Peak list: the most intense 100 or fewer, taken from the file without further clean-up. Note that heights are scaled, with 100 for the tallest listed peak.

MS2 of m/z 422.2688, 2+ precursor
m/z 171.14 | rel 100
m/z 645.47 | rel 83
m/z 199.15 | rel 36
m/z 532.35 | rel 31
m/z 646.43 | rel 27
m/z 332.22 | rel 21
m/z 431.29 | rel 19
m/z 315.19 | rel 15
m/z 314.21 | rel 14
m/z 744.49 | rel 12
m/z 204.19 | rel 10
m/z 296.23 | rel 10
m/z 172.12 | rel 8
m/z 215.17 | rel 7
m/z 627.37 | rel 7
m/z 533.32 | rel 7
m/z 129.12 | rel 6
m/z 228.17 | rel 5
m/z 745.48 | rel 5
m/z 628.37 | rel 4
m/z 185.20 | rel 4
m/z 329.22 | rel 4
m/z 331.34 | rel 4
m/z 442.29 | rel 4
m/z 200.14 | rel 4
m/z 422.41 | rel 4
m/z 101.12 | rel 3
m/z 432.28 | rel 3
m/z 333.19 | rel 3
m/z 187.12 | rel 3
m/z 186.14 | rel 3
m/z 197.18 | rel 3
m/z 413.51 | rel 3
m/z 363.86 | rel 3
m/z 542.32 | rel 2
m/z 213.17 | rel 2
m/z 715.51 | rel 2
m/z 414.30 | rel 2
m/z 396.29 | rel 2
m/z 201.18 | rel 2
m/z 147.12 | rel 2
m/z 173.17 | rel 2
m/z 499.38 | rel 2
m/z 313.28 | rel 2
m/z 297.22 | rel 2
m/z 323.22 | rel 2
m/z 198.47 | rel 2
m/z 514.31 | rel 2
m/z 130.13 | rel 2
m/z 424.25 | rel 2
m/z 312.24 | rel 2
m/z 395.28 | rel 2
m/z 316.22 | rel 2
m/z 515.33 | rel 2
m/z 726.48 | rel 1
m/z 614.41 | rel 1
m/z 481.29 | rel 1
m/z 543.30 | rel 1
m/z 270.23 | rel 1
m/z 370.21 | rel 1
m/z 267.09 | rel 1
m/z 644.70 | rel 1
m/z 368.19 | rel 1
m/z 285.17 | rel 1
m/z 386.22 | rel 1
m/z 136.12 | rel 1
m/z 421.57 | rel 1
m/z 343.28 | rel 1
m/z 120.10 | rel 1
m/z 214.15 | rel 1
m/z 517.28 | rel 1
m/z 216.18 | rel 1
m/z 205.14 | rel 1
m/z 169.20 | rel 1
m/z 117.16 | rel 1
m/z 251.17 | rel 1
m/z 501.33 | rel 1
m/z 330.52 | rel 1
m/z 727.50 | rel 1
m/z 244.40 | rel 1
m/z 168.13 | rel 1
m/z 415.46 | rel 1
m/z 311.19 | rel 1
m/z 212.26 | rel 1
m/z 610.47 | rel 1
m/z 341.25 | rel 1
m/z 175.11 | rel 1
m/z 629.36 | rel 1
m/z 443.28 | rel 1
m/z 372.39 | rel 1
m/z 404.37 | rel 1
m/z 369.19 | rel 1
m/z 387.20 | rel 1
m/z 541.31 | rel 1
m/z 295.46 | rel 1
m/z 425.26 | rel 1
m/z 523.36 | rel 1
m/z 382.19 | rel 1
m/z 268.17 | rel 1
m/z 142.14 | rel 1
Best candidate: VVLTVQGK, 99%
Precursor mass error: +0.6 ppm
Bond coverage: 7 of 7
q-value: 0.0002
Protein match: GerMN domain-containing protein (Ccel_2216, B8I4Q4)
What each peak is: 129.12 = y1-H2O | 147.12 = y1 | 171.14 = a2 | 187.12 = y2-NH3 | 199.15 = b2 | 204.19 = y2 | 314.21 = y3-H2O | 315.19 = y3-NH3 | 332.22 = y3 | 431.29 = y4 | 432.28 = y4 isotope | 532.35 = y5 | 533.32 = y5 isotope | 627.37 = y6-H2O | 645.47 = y6 | 646.43 = y6 isotope | 744.49 = y7 | 745.48 = y7 isotope

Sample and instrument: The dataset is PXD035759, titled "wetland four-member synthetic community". Sample details: organism: Ruminiclostridium cellulolyticum + Desulfovibrio vulgaris + Methanospirillum hungatei + Methanosaeta concilii; strain: H10 + Hildenborough + JF-1 + GP6; material: cells (quad-culture cell pellet); medium: modified VM medium with 10 g/L cellulose. Enzyme: trypsin. These are HCD spectra acquired on LTQ Orbitrap Elite. Fragment m/z values are accurate only to about 0.5.